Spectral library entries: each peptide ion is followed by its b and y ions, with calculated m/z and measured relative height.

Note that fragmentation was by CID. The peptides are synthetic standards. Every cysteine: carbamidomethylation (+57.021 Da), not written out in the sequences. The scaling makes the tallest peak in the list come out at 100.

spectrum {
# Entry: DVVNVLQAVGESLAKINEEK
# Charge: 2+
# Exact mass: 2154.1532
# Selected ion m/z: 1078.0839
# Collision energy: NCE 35
314.171, int 1 <b3>
405.198, int 3 <y3>
428.214, int 6 <b4>
519.241, int 20 <y4>
527.282, int 16 <b5>
609.322, int 4 <y11^2+>
632.325, int 24 <y5>
640.366, int 7 <b6>
758.404, int 3 <y14^2+>
760.420, int 25 <y6>
762.425, int 6 <b15^2+>
768.425, int 6 <b7>
818.967, int 3 <b16^2+>
831.457, int 17 <y7>
839.462, int 32 <b8>
864.481, int 15 <y16^2+>
875.989, int 2 <b17^2+>
921.502, int 27 <y17^2+>
938.531, int 22 <b9>
944.541, int 10 <y8>
971.036, int 14 <y18^2+>
995.552, int 9 <b10>
1005.031, int 9 <b19^2+>
1031.573, int 34 <y9>
1124.595, int 8 <b11>
1160.616, int 13 <y10>
1211.627, int 5 <b12>
1217.637, int 100 <y11>
1316.706, int 51 <y12>
1324.711, int 2 <b13>
1387.743, int 52 <y13>
1515.801, int 20 <y14>
1523.843, int 2 <b15>
1628.885, int 33 <y15>
1636.927, int 30 <b16>
1750.970, int 5 <b17>
1880.012, int 13 <b18>
}

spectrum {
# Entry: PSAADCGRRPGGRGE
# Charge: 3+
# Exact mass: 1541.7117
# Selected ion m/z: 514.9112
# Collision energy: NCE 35
148.060, int 1 <y1>
185.092, int 5 <b2>
205.082, int 1 <y2>
238.117, int 3 <y5^2+>
256.129, int 4 <b3>
286.643, int 1 <y6^2+>
327.166, int 6 <b4>
364.694, int 14 <y7^2+>
408.177, int 4 <b8^2+>
418.204, int 2 <y4>
442.193, int 48 <b5>
471.255, int 3 <y9^2+>
475.226, int 7 <y5>
486.227, int 61 <b9^2+>
551.270, int 100 <y10^2+>
563.265, int 5 <b11^2+>
572.279, int 43 <y6>
602.224, int 4 <b6>
608.784, int 5 <y11^2+>
644.302, int 13 <y12^2+>
659.245, int 8 <b7>
669.826, int 6 <b13^2+>
679.821, int 10 <y13^2+>
698.337, int 5 <b14^2+>
723.337, int 15 <y14^2+>
728.380, int 15 <y7>
815.346, int 6 <b8>
884.481, int 1 <y8>
}

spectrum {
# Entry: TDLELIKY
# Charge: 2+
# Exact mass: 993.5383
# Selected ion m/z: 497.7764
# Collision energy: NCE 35
182.081, int 64 <y1>
217.082, int 15 <b2>
310.176, int 100 <y2>
330.166, int 28 <b3>
333.197, int 3 <y5^2+>
389.739, int 7 <y6^2+>
407.239, int 43 <b7^2+>
423.260, int 46 <y3>
447.253, int 10 <y7^2+>
459.209, int 33 <b4>
536.344, int 51 <y4>
572.293, int 21 <b5>
665.387, int 96 <y5>
685.377, int 88 <b6>
778.471, int 25 <y6>
813.472, int 79 <b7>
893.498, int 15 <y7>
}

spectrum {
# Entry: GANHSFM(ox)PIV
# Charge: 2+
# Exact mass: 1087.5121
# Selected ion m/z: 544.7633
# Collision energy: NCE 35
231.170, int 1 <y2>
234.104, int 1 <b5^2+>
243.109, int 1 <b3>
307.638, int 1 <b6^2+>
328.223, int 13 <y3>
380.168, int 1 <b4>
381.155, int 1 <b7^2+>
423.713, int 1 <y7^2+>
429.682, int 8 <b8^2+>
467.200, int 1 <b5>
475.258, int 1 <y4>
480.734, int 1 <y8^2+>
486.224, int 100 <b9^2+>
614.268, int 1 <b6>
622.327, int 1 <y5>
709.359, int 1 <y6>
761.304, int 26 <b7>
846.418, int 1 <y7>
858.356, int 1 <b8>
960.461, int 1 <y8>
971.440, int 1 <b9>
1031.498, int 1 <y9>
}

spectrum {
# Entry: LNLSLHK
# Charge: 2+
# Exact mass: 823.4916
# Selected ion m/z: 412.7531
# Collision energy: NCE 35
147.113, int 9 <y1>
228.134, int 64 <b2>
284.172, int 7 <y2>
299.190, int 2 <y5^2+>
341.218, int 15 <b3>
356.211, int 28 <y6^2+>
397.256, int 8 <y3>
428.250, int 2 <b4>
484.288, int 49 <y4>
541.334, int 1 <b5>
597.372, int 100 <y5>
678.393, int 20 <b6>
711.415, int 25 <y6>
}

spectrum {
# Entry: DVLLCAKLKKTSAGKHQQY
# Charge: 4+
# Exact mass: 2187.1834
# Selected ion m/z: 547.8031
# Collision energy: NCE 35
182.081, int 7 <y1>
215.103, int 19 <b2>
235.122, int 1 <y5^3+>
254.129, int 1 <y6^3+>
288.132, int 1 <y4^2+>
306.819, int 1 <y8^3+>
310.140, int 4 <y2>
328.187, int 7 <b3>
340.502, int 1 <y9^3+>
347.876, int 1 <b9^3+>
352.180, int 1 <y5^2+>
383.200, int 1 <y10^3+>
390.574, int 1 <b10^3+>
400.720, int 2 <b7^2+>
416.209, int 3 <y7^2+>
424.257, int 1 <b11^3+>
425.898, int 3 <y11^3+>
438.198, int 3 <y3>
441.271, int 3 <b4>
453.267, int 6 <b12^3+>
457.262, int 11 <b8^2+>
459.725, int 3 <y8^2+>
463.593, int 6 <y12^3+>
476.946, int 3 <b13^3+>
506.291, int 6 <y13^3+>
510.249, int 9 <y9^2+>
529.970, int 25 <y14^3+>
538.652, int 36 <b15^3+>
574.296, int 5 <y10^2+>
575.257, int 3 <y4>
583.314, int 56 <y15^3+>
584.338, int 9 <b16^3+>
585.357, int 2 <b10^2+>
601.301, int 2 <b5>
621.009, int 100 <y16^3+>
627.024, int 10 <b17^3+>
635.881, int 3 <b11^2+>
638.344, int 11 <y11^2+>
669.710, int 38 <b18^3+>
672.339, int 4 <b6>
679.397, int 3 <b12^2+>
691.726, int 4 <y18^3+>
694.886, int 8 <y12^2+>
703.352, int 2 <y5>
743.427, int 1 <b14^2+>
758.933, int 2 <y13^2+>
760.374, int 6 <y6>
794.452, int 3 <y14^2+>
800.433, int 1 <b7>
807.474, int 2 <b15^2+>
831.411, int 2 <y7>
874.467, int 7 <y15^2+>
913.518, int 1 <b8>
918.443, int 2 <y8>
940.033, int 3 <b17^2+>
1004.062, int 1 <b18^2+>
1019.490, int 1 <y9>
1041.613, int 1 <b9>
1147.585, int 1 <y10>
1357.787, int 1 <b12>
}

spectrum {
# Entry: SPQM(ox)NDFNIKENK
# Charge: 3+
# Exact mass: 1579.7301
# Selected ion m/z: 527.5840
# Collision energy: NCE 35
185.092, int 10 <b2>
261.156, int 31 <y2>
313.151, int 3 <b3>
316.192, int 7 <y5^2+>
373.214, int 13 <y6^2+>
390.198, int 11 <y3>
446.748, int 95 <y7^2+>
460.186, int 100 <b4>
504.261, int 11 <y8^2+>
518.293, int 41 <y4>
561.283, int 38 <y9^2+>
574.229, int 3 <b5>
596.277, int 4 <b10^2+>
631.377, int 13 <y5>
634.801, int 83 <y10^2+>
660.798, int 50 <b11^2+>
689.256, int 67 <b6>
698.830, int 59 <y11^2+>
717.820, int 9 <b12^2+>
745.420, int 10 <y6>
747.356, int 8 <y12^2+>
836.324, int 4 <b7>
892.489, int 4 <y7>
950.367, int 7 <b8>
1007.516, int 1 <y8>
1063.451, int 6 <b9>
1121.559, int 1 <y9>
1191.546, int 1 <b10>
1268.594, int 1 <y10>
}

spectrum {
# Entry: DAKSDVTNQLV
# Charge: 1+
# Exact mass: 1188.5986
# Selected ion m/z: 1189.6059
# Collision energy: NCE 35
359.229, int 1 <y3>
402.198, int 2 <b4>
473.272, int 1 <y4>
517.225, int 5 <b5>
574.320, int 2 <y5>
616.294, int 22 <b6>
673.388, int 4 <y6>
717.341, int 16 <b7>
788.415, int 1 <y7>
831.384, int 18 <b8>
875.447, int 2 <y8>
959.443, int 61 <b9>
1003.542, int 20 <y9>
1072.527, int 100 <b10>
1074.579, int 78 <y10>
}

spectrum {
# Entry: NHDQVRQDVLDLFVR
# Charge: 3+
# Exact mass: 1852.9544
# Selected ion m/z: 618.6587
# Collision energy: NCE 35
175.119, int 1 <y1>
211.132, int 1 <y3^2+>
252.109, int 10 <b2>
274.187, int 1 <y2>
325.187, int 1 <y5^2+>
367.136, int 5 <b3>
375.686, int 1 <b6^2+>
381.729, int 1 <y6^2+>
421.256, int 4 <y3>
431.263, int 1 <y7^2+>
488.777, int 15 <y8^2+>
495.195, int 2 <b4>
497.228, int 21 <b8^2+>
534.340, int 30 <y4>
546.763, int 18 <b9^2+>
552.806, int 1 <y9^2+>
603.305, int 12 <b10^2+>
630.857, int 11 <y10^2+>
649.367, int 13 <y5>
660.818, int 25 <b11^2+>
680.391, int 10 <y11^2+>
717.360, int 7 <b12^2+>
744.420, int 40 <y12^2+>
750.364, int 1 <b6>
762.451, int 19 <y6>
790.894, int 6 <b13^2+>
801.934, int 100 <y13^2+>
840.429, int 3 <b14^2+>
861.519, int 15 <y7>
870.463, int 2 <y14^2+>
878.423, int 1 <b7>
976.546, int 3 <y8>
993.450, int 1 <b8>
1092.518, int 1 <b9>
1104.605, int 2 <y9>
1205.602, int 1 <b10>
1260.706, int 1 <y10>
1433.713, int 1 <b12>
}

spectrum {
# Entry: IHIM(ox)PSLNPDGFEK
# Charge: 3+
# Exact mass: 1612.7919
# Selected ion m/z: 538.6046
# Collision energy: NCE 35
212.116, int 1 <y3^2+>
251.150, int 3 <b2>
256.138, int 1 <b4^2+>
276.155, int 1 <y2>
298.140, int 1 <y5^2+>
304.665, int 1 <b5^2+>
346.666, int 54 <y6^2+>
348.181, int 22 <b6^2+>
364.234, int 3 <b3>
403.688, int 36 <y7^2+>
404.723, int 38 <b7^2+>
423.224, int 1 <y3>
460.230, int 7 <y8^2+>
461.744, int 62 <b8^2+>
480.245, int 5 <y4>
503.746, int 1 <y9^2+>
510.271, int 2 <b9^2+>
511.270, int 32 <b4>
552.272, int 20 <y10^2+>
567.784, int 1 <b10^2+>
595.272, int 4 <y5>
596.295, int 1 <b11^2+>
608.323, int 1 <b5>
625.790, int 1 <y11^2+>
669.829, int 2 <b12^2+>
682.332, int 1 <y12^2+>
692.325, int 100 <y6>
695.354, int 13 <b6>
734.350, int 3 <b13^2+>
806.368, int 42 <y7>
808.439, int 23 <b7>
919.452, int 9 <y8>
922.482, int 15 <b8>
1006.484, int 1 <y9>
1019.534, int 1 <b9>
1103.537, int 1 <y10>
}